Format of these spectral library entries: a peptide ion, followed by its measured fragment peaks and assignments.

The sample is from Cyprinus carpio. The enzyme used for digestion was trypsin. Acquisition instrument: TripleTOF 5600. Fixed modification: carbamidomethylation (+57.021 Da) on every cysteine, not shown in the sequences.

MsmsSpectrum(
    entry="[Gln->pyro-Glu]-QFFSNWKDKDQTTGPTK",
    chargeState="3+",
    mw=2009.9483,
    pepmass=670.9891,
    mass=np.array([120.081, 129.102, 130.084, 147.111, 159.111, 175.123, 183.115, 199.181, 226.117, 227.178, 231.117, 240.135, 259.106, 273.137, 294.176, 298.151, 345.208, 360.149, 378.164, 395.229, 402.250, 406.183, 470.345, 486.259, 564.309, 589.247, 604.330, 614.299, 631.282, 655.458, 665.305, 702.863, 712.415, 803.369, 803.896, 808.401, 813.457, 846.402, 847.408, 864.987, 910.462, 912.583, 949.475, 1036.463, 1046.551, 1062.572, 1071.481, 1077.596, 1090.562, 1099.640, 1122.598, 1127.538, 1142.653, 1168.565, 1219.624, 1228.728, 1244.582, 1263.626, 1282.667, 1341.276, 1379.612, 1469.783, 1500.800, 1711.946]),
    rel=np.array([0.76, 1.00, 0.24, 0.77, 0.61, 0.22, 0.23, 0.76, 0.45, 0.45, 0.66, 0.45, 0.31, 0.30, 0.30, 0.30, 0.38, 0.38, 0.31, 0.38, 0.30, 0.84, 0.35, 0.53, 0.61, 0.31, 0.80, 0.30, 0.31, 0.45, 0.45, 0.67, 1.00, 0.31, 0.69, 0.30, 0.53, 0.38, 0.68, 0.37, 0.23, 0.38, 0.37, 0.22, 0.22, 0.22, 0.22, 0.22, 0.30, 0.31, 0.15, 0.15, 0.15, 0.22, 0.23, 0.22, 0.26, 0.15, 0.15, 0.46, 0.15, 0.15, 0.15, 0.23]),
    ion=["immonium F", "y1-18", "y1-17", "y1", "", "", "", "", "", "", "a2", "", "b2", "", "", "", "y3", "", "", "", "", "b3", "", "y5-17", "", "b5-18", "y6", "", "b10-18^2+", "", "prec-17^3+", "y12^2+", "", "", "", "", "", "", "y8", "", "", "", "", "b8", "", "", "", "", "", "", "", "", "", "", "", "", "", "", "", "", "", "", "", ""]
)
Conf.: 99%

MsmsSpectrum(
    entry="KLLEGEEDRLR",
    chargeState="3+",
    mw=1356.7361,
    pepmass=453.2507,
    mass=np.array([110.075, 129.100, 175.122, 187.077, 197.163, 199.183, 222.654, 280.170, 288.194, 357.223, 368.209, 437.720, 447.588, 502.246, 515.267, 538.294, 558.788, 570.335, 604.339, 615.327, 620.311, 636.336, 647.304, 654.302, 654.354, 725.338, 753.368, 757.429, 758.446, 761.413, 783.451, 789.381, 814.398, 857.395, 943.460, 960.470, 985.510, 986.427, 986.488, 1020.466, 1020.516, 1073.558, 1150.533, 1369.755]),
    rel=np.array([0.10, 0.27, 0.07, 0.10, 0.17, 0.10, 0.14, 0.07, 0.07, 0.07, 0.10, 0.24, 0.21, 0.24, 0.14, 0.10, 0.80, 0.10, 0.07, 1.00, 0.28, 0.10, 0.10, 0.18, 0.07, 0.07, 0.14, 0.07, 0.09, 0.07, 0.07, 0.07, 0.11, 0.07, 0.07, 0.07, 0.07, 0.10, 0.07, 0.03, 0.03, 0.07, 0.03, 0.04]),
    ion=["", "", "y1", "", "", "", "y3^2+", "y4^2+", "", "", "", "y7^2+", "", "y8^2+", "", "", "y9^2+", "", "", "y10^2+", "", "", "", "", "", "", "", "", "", "", "", "", "", "y7-17", "", "", "", "", "", "", "", "", "", ""]
)
Conf.: 99%

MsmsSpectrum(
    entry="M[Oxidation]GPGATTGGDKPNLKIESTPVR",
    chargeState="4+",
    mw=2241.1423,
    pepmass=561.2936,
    mass=np.array([110.072, 129.100, 136.074, 147.110, 175.118, 187.139, 200.104, 205.061, 212.099, 226.123, 238.117, 244.128, 267.107, 292.122, 327.166, 331.150, 366.183, 371.237, 380.203, 432.165, 453.282, 467.219, 477.619, 545.311, 559.316, 572.302, 616.331, 668.314, 674.380, 680.033, 688.360, 689.374, 699.384, 715.870, 716.401, 762.374, 772.379, 801.443, 805.953, 816.388, 846.413, 856.471, 907.469, 929.553, 930.525, 971.039, 1038.497, 1042.491, 1042.657, 1101.545, 1141.554, 1156.666, 1170.610, 1182.597, 1253.643, 1253.719, 1282.638, 1285.626, 1381.832, 1556.778, 1610.818, 1617.601]),
    rel=np.array([0.22, 0.60, 0.31, 0.30, 0.22, 0.38, 0.22, 0.23, 0.30, 0.30, 0.23, 0.16, 0.22, 0.23, 0.23, 0.16, 0.37, 0.75, 0.22, 0.22, 0.31, 0.23, 0.30, 0.38, 0.69, 0.22, 0.53, 0.23, 0.23, 0.67, 0.92, 0.31, 0.38, 0.22, 0.30, 0.23, 0.22, 1.00, 0.30, 0.22, 0.24, 0.37, 0.60, 0.31, 0.38, 0.22, 0.22, 0.15, 0.15, 0.16, 0.20, 0.15, 0.15, 0.15, 0.15, 0.61, 0.15, 0.16, 0.24, 0.07, 0.07, 0.08]),
    ion=["", "", "", "", "y1", "", "", "b2", "", "", "b3-64", "", "", "", "internal PGAT", "", "", "y3", "", "", "internal KPNL", "", "", "", "y5", "", "", "", "", "y20^3+", "y6", "", "", "", "", "", "", "y7", "y15^2+", "", "", "y16^2+", "", "y8", "", "y19^2+", "", "", "", "", "", "y10", "", "", "", "y11", "", "", "y12", "", "", ""]
)
Conf.: 99%